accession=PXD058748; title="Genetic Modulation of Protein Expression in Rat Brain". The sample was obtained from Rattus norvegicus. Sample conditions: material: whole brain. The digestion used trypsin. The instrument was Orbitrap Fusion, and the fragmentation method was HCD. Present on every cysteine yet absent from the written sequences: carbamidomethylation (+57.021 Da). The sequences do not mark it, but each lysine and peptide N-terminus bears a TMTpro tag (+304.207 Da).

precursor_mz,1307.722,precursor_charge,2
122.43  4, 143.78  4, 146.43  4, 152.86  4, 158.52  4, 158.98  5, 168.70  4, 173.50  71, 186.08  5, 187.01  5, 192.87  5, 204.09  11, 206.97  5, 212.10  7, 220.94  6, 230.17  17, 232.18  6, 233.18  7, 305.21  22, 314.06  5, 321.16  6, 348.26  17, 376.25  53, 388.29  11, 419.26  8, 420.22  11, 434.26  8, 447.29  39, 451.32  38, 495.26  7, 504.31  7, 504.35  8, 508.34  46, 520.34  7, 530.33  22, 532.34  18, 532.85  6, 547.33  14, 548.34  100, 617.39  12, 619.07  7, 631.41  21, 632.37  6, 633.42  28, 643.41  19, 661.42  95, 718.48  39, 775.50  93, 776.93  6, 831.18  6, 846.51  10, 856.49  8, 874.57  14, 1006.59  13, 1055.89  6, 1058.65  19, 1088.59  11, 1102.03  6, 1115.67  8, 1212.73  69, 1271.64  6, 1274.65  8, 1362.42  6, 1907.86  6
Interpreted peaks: 451.32 -> y1 +K, 508.34 -> y2 +G, 718.48 -> y4 +PL, 775.50 -> y5 +G, 874.57 -> y6 +V, 1058.65 -> y8 +PS, 1115.67 -> y9 +G, 1212.73 -> y10 +P, 376.25 -> b1 +A, 447.29 -> b2 +A, 548.34 -> b3 +T, 661.42 -> b4 +L, 1088.59 -> b8, 1274.65 -> b10 +GE, 530.33 -> b3-H2O, 643.41 -> b4-H2O, 348.26 -> a1, 520.34 -> a3, 633.42 -> a4, 212.10 -> internal-PN, 495.26 -> internal-PGPSVG, 305.21 -> tag ion
Candidates, best first:
  AATLPNTDGEQPGPSVGPLGK (0.99)
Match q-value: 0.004
Observed mass: 2613.429 Da